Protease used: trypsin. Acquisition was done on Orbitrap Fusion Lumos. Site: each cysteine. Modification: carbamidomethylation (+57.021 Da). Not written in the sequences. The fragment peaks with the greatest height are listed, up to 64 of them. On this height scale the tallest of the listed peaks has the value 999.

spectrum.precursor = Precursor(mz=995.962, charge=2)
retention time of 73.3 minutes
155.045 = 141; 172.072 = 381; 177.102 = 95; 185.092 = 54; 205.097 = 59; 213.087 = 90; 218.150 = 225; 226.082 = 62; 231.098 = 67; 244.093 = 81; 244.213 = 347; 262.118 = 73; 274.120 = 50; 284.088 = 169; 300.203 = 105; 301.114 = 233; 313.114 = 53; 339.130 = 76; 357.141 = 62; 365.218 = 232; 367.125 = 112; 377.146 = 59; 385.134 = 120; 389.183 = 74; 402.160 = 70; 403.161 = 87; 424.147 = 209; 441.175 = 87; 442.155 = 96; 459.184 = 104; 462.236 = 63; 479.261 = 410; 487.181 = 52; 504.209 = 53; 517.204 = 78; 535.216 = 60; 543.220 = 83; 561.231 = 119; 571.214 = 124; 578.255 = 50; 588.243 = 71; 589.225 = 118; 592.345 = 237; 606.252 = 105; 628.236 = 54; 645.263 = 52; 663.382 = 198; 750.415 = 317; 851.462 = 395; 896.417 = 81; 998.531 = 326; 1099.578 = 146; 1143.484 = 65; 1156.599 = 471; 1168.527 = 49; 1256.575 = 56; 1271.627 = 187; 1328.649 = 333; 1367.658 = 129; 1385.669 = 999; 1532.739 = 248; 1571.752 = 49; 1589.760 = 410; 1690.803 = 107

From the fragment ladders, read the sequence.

The uncharged mass of the precursor at m/z 995.962 (2+) is 1989.909 Da.

The y series goes from the C-terminus, and its starting value is water plus a proton (19.018):
y2 218.150: +199.132 = perhaps A + K (order unknown)
y3 365.218: +147.068 = F
y4 479.261: +114.043 = N
y5 592.345: +113.084 = L/I
y6 663.382: +71.037 = A
y7 750.415: +87.033 = S
y8 851.462: +101.047 = T
y9 998.531: +147.069 = F
y10 1099.578: +101.047 = T
y11 1156.599: +57.021 = G
y12 1271.627: +115.028 = D
y13 1328.649: +57.022 = G
y14 1385.669: +57.020 = G
y15 1532.739: +147.070 = F
y16 1589.760: +57.021 = G
y17 1690.803: +101.043 = T
Mass difference, last y ion to MH+: 300.11 = perhaps H + Y, or N + W (order unknown)

b ions, from the N-terminus, starting at a proton (1.007):
b2 172.072: +171.065 = perhaps G + N (order unknown)
b3 301.114: +129.042 = E
b4 402.160: +101.046 = T
b5 459.184: +57.024 = G
b6 606.252: +147.068 = F

The steps fix [171.065]ETGFGGDGTFTSALNF[199.132], where a mass stands for residues that they leave open. L stands for leucine or isoleucine, which have the same mass.

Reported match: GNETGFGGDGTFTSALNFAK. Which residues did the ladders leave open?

GN weighs 171.064, for the gap of 171.065.
AK weighs 199.132, for the gap of 199.132.
Peptide mass: 1989.907 Da (calculated).

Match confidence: 99%
Explained peaks:
mz,ion
155.045,b2-NH3
172.072,b2
177.102,int GF-CO
205.097,int GF
213.087,int ET-H2O
218.150,y2
226.082,int NE-H2O
231.098,int ET
244.093,int NE
262.118,int NF
284.088,b3-NH3
301.114,b3
365.218,y3
377.146,int FGGD
385.134,b4-NH3
402.160,b4
441.175,b5-H2O
442.155,b5-NH3
459.184,b5
462.236,y4-NH3
479.261,y4
578.255,a6
588.243,b6-H2O
589.225,b6-NH3
592.345,y5
606.252,b6
645.263,b7-H2O
663.382,y6
750.415,y7
851.462,y8
998.531,y9
1099.578,y10
1156.599,y11
1271.627,y12
1328.649,y13
1367.658,y14-H2O
1385.669,y14
1532.739,y15
1571.752,y16-H2O
1589.760,y16
1690.803,y17